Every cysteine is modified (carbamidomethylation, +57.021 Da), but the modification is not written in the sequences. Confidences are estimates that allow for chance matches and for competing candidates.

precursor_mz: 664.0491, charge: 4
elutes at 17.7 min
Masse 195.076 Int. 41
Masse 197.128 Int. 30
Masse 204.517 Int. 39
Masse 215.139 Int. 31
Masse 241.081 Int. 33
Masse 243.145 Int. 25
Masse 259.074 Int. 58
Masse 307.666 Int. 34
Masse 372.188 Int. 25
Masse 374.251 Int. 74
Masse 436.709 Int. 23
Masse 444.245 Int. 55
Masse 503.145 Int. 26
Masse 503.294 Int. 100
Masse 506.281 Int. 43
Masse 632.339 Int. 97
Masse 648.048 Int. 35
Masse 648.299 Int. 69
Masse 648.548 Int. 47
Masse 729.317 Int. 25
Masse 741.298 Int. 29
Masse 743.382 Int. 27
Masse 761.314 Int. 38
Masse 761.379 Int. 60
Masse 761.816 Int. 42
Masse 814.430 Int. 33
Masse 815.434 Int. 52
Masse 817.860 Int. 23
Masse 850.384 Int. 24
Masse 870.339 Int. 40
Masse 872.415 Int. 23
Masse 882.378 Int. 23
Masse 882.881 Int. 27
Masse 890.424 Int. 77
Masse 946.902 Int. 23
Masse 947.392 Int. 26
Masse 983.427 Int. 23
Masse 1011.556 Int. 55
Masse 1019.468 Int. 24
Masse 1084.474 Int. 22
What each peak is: 503.294 y4, 632.339 y5, 890.424 y7, 374.251 y3, 648.299 precursor-CH4SO^4+ M+1, 761.379 y6, 259.074 b2, 648.548 precursor-CH4SO^4+ M+2, 761.816 b12^2+ M+1, 195.076 b2-CH4SO, 761.314 b12^2+, 648.048 precursor-CH4SO^4+, 307.666 y5-H2O^2+, 882.881 b14^2+ M+1, 503.145 b4, 372.188 y6-H2O^2+, 243.145 y4-H2O^2+, 1019.468 y8, 436.709 y7-H2O^2+, 872.415 y7-H2O, 817.860 b13^2+, 882.378 b14^2+, 946.902 b15^2+
Proposed sequence: (pyro)-QM(ox)EDEKNSFREQLEEEEEAKR - highly likely, 90%
Mods: cyclisation to pyroglutamate on the N-terminus and oxidation on M2; Matched intensity: 63%; Bond coverage: 9 of 20; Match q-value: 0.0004; Source protein: Myosin-9 (Myh9, Q8VDD5); Location: 1333-1353; Neutral mass: 2652.167 Da; Residues whose order the peaks leave open: Q1-M2, E3-D4, E5-Q12, A19-R21

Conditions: Origin (species): Mus musculus. Sample conditions: treatment: IgG control pull-down. The digesting enzyme was trypsin. Precursors were fragmented using HCD; instrument: Q Exactive.